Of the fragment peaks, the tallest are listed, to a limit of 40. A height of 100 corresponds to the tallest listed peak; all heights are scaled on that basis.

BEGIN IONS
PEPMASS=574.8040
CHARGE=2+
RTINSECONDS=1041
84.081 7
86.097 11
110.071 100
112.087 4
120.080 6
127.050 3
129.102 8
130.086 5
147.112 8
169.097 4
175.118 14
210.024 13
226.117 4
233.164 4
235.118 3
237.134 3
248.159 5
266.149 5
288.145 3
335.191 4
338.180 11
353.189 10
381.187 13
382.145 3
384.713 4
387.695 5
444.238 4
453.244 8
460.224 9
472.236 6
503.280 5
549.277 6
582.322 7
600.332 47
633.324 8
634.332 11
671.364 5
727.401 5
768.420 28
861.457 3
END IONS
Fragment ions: y1 +K = 147.112, y2 +T = 248.159, y3 +S = 335.191, y5 +PA = 503.280, y6 +P = 600.332, y7 +A = 671.364, y8 +P = 768.420, y8 2+ = 384.713, y9 2+ +H = 453.244, b3 +[+43.0058]-TVH = 381.187, b5 +PA = 549.277, y1-H2O = 129.102, y1-NH3 = 130.086, y6-H2O = 582.322, y9-H2O 2+ = 444.238, b2-H2O = 226.117, b4-H2O = 460.224, a3 = 353.189, int. PA = 169.097, int. HP = 235.118, int. VH = 237.134, int. PAP = 266.149, imm K-NH3 = 84.081, imm H = 110.071
Best candidate: [+43.0058]-TVHPAPPASTK - good
Calculated monoisotopic mass: 1147.5986 Da
Cleavages seen: 8 of 10
Measured neutral mass: 1147.593 Da
Order not shown by the fragments: T1-V2, P7-A8

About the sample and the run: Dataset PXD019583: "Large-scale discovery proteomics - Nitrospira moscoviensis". The material is from Nitrospira moscoviensis. Sample details: run type: fraction series; strain: M-1; genome: NZ_CP011801.1; material: cells; medium: NOB mineral salts medium with nitrite; setting: membrane bioreactor, steady state; extract: soluble protein fraction, high pH reversed-phase fractionated; fraction: high pH fraction 2. The digest was prepared with trypsin. Which instrument? Q Exactive.